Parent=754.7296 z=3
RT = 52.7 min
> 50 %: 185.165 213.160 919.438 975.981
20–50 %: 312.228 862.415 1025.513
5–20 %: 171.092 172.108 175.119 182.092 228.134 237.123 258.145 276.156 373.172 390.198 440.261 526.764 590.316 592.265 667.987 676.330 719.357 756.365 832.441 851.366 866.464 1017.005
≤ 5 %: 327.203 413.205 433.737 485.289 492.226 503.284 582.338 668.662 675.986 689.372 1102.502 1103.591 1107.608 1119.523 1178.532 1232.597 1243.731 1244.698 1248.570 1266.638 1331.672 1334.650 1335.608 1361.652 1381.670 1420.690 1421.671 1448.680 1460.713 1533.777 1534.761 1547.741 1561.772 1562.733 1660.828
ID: VLVLNGGYRGNEGTLESINEK, high, 99%
Modified residues: none; Precursor error: +0.8 ppm; Bond coverage: 10 of 20; Source protein: DNA/RNA-binding protein KIN17 (Kin, Q8K339); Protein positions: 341-361; Species: Mus musculus; Observed mass: 2261.167 Da; Order not shown by the fragments: V1-L2, G6-T14, E20-K21
Fragment annotation:
a2 185.165
b2 213.160
int. LN 228.134
y2-H2O 258.145
y2 276.156
b3 312.228
int. VLN 327.203
y3-NH3 373.172
y3 390.198
y4 503.284
y5 590.316
y6 719.357
y7 832.441
y16²⁺ 862.415
y17²⁺ 919.438
y18²⁺ 975.981
y19-NH3²⁺ 1017.005
y19²⁺ 1025.513

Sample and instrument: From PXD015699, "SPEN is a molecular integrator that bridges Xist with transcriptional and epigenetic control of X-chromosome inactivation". Sample organism: Mus musculus. Experimental condition: material: nuclear extract; extract: GFP-trap immunoprecipitate. The proteins had been digested by trypsin. MS/MS on Q Exactive HF-X, fragmentation by HCD.